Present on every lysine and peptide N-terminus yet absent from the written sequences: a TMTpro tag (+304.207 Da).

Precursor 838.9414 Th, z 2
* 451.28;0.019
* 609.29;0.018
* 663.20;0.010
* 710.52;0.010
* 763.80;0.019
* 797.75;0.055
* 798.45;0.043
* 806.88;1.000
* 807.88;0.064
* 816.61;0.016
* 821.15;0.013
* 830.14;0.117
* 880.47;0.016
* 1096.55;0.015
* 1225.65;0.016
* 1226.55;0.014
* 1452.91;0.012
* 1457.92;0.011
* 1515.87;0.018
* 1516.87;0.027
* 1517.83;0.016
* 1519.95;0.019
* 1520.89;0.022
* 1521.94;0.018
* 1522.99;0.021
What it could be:
  M(ox)ENGQSTGTK (prob. 90%)
Mass error: -0.8 ppm | Bond coverage: 3 of 9 | Protein match: Poly(U)-binding-splicing factor PUF60 (Puf60, Q3UEB3) | Neutral mass: 1675.868 Da | Order not fixed by the main ion series: M1-Q5, T7-T9
Assigned peaks: {"451.28": "y1", "710.52": "y4", "880.47": "b5", "830.14": "precursor-H2O++"}

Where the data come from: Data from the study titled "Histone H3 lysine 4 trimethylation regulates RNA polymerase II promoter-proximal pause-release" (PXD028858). Biological source: Mus musculus. Experimental condition: strain: E14 embryonic stem cells, DPY30-mAID; material: cells; extract: immunoprecipitate; mixed conditions: vehicle (DMSO) 0 h and auxin 8 h; anti-RNA polymerase II and IgG control pull-downs. Protease used: trypsin. Note that the data were acquired on Orbitrap Fusion Lumos with CID fragmentation. Fragment tolerance: 0.5 m/z.